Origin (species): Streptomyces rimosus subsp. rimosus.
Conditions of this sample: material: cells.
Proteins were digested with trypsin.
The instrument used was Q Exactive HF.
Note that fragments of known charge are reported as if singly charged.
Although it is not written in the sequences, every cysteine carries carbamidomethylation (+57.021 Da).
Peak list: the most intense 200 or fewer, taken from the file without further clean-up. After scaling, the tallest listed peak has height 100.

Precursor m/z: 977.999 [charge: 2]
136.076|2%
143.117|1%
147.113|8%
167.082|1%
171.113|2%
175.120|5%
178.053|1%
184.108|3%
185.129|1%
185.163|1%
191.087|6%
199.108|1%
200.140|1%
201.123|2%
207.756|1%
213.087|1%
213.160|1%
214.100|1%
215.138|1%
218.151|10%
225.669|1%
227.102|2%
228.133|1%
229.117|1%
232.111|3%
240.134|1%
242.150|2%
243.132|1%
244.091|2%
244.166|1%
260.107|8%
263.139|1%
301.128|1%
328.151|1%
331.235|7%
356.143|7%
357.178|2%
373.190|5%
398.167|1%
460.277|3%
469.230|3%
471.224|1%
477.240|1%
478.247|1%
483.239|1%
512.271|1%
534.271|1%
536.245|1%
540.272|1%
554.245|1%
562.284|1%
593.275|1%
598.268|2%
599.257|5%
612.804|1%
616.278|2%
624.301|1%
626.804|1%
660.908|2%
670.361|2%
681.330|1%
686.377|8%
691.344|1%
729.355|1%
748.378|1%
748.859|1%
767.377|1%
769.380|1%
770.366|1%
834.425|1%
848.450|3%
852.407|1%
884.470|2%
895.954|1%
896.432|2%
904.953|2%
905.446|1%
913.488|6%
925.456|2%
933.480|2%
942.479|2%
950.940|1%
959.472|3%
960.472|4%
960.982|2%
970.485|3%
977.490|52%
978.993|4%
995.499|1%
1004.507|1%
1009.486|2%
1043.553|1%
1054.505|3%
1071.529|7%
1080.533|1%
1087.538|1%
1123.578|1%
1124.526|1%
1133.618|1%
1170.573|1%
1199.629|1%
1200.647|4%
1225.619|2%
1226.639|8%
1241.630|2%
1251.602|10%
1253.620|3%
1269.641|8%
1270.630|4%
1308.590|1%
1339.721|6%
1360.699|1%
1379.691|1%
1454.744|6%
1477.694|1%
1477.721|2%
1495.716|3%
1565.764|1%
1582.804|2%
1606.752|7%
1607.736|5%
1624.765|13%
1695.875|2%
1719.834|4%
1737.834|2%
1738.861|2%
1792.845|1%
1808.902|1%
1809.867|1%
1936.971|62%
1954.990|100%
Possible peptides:
- QMLQDLGREPTPEELAK - high, 99%
Formula: C83H139N23O29S
Bond coverage: 12 of 16
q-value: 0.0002
From protein: RNA polymerase sigma factor SigA (hrdB1, A0ABY3Z1X8)
Position in protein: 373-389
Neutral mass: 1953.983 Da
Peak labels:
147.113 → y1
200.140 → y2-H2O
201.123 → y2-NH3
218.151 → y2
232.111 → a2
260.107 → b2
328.151 → int(EPT)
331.235 → y3
356.143 → int(PEE)
357.178 → int(LQD)
373.190 → b3
460.277 → y4
469.230 → int(PEEL)
483.239 → b4-H2O
554.245 → int(PTPEE)
598.268 → b5-H2O
599.257 → b5-NH3
616.278 → b5
626.804 → b11-NH3++
670.361 → y12++
686.377 → y6
729.355 → b6
748.378 → b13++
848.450 → y15++
884.470 → y8
895.954 → b16-H2O++
896.432 → b16-NH3++
904.953 → b16++
905.446 → b16++ isotope
925.456 → b8-NH3
942.479 → b8
995.499 → y9-H2O
1054.505 → b9-NH3
1071.529 → b9
1226.639 → y11
1241.630 → a11
1251.602 → b11-H2O
1269.641 → b11
1339.721 → y12
1454.744 → y13
1477.721 → b13-H2O
1495.716 → b13
1565.764 → y14-NH3
1582.804 → y14
1606.752 → b14-H2O
1607.736 → b14-NH3
1624.765 → b14
1695.875 → y15
1719.834 → b15-H2O
1737.834 → b15
1808.902 → b16
1954.990 → parent